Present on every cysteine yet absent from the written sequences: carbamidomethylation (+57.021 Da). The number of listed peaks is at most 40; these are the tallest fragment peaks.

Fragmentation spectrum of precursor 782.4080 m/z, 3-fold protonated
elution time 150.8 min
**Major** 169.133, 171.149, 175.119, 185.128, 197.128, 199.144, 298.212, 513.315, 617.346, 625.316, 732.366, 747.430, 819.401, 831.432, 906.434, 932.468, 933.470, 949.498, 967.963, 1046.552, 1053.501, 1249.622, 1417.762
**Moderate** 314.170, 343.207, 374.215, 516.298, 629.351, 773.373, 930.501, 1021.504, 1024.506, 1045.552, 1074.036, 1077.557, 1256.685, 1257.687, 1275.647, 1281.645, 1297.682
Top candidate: VVVIDTSNEIAGDGDIPHPAIGR, 90%
Modifications: none
Calculated monoisotopic mass: 2344.2023 Da
Bond coverage: 7 of 22
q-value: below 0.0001
Fragment ions: {"y1 +R": 175.119, "y5": 513.315, "y7 +PH": 747.430, "y7++": 374.215, "y13": 1275.647, "y19++": 967.963, "y20++ +I": 1024.506, "y21++ +V": 1074.036, "b2 +VV": 199.144, "b3 +V": 298.212, "a2": 171.149, "internal-EIA": 314.170}

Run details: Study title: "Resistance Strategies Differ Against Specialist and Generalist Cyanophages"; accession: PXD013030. The protease used was trypsin. Measured on Q Exactive (HCD).